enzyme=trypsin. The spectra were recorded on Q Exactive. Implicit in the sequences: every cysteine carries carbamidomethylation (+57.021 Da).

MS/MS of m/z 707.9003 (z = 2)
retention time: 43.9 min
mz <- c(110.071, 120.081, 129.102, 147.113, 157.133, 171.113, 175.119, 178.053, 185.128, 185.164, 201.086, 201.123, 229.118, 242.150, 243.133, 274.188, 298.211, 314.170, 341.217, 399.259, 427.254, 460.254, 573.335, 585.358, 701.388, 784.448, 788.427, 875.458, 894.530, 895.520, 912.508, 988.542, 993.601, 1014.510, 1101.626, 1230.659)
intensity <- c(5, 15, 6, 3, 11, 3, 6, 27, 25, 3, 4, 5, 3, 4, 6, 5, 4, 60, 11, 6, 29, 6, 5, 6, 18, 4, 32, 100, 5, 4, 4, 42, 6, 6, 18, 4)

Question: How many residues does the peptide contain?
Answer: Residues: 14.

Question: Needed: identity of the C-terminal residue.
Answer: Arginine [R].

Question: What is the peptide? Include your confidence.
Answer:
* LAELISSGAIGEVR, secure

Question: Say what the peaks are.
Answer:
m/z 157.133: a2
m/z 171.113: int(IG)
m/z 175.119: y1
m/z 185.128: b2
m/z 201.086: int(AE)
m/z 201.123: int(IS)
m/z 229.118: int(EV)
m/z 242.150: int(GAI)
m/z 243.133: int(EL)
m/z 274.188: y2
m/z 314.170: b3
m/z 399.259: a4
m/z 427.254: b4
m/z 460.254: y4
m/z 573.335: y5
m/z 701.388: y7
m/z 788.427: y8
m/z 875.458: y9
m/z 988.542: y10
m/z 1101.626: y11
m/z 1230.659: y12

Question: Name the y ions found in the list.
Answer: y1, y2, y4, y5, y7, y8, y9, y10, y11 and y12.

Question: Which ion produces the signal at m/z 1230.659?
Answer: m/z 1230.659 is identified as y12, representing the last 12 residues (ELISSGAIGEVR), charge 1+.